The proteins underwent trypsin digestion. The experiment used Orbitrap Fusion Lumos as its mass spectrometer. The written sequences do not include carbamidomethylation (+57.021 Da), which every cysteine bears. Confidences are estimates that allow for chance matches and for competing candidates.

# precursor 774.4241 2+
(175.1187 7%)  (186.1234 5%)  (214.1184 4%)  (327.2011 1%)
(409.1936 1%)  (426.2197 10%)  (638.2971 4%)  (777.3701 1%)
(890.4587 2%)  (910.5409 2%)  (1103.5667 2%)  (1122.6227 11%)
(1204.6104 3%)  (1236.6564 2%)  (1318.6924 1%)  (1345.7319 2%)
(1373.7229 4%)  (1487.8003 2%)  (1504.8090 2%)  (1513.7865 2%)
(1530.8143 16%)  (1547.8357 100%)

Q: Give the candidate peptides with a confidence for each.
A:
- NVLTNVLRPDNHR - very strong, 99%

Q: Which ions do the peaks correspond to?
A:
mz,ion
175.1187,y1 +R
426.2197,y3 +NH
638.2971,y5 +PD
214.1184,b2 +NV
327.2011,b3 +L
910.5409,b8
1122.6227,b10 +PD
1236.6564,b11 +N
1373.7229,b12 +H
409.1936,y3-NH3
777.3701,y6-NH3
890.4587,y7-NH3
1103.5667,y9-NH3
1204.6104,y10-NH3
186.1234,a2
1345.7319,a12
1547.8357,parent

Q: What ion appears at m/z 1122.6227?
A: Peak m/z 1122.6227 -> b10: the first 10 residues (NVLTNVLRPD), charge 1+.

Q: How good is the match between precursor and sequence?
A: The calculated m/z is 774.4237, so the error is +0.5 ppm.

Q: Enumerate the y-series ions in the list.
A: y1, y3 and y5.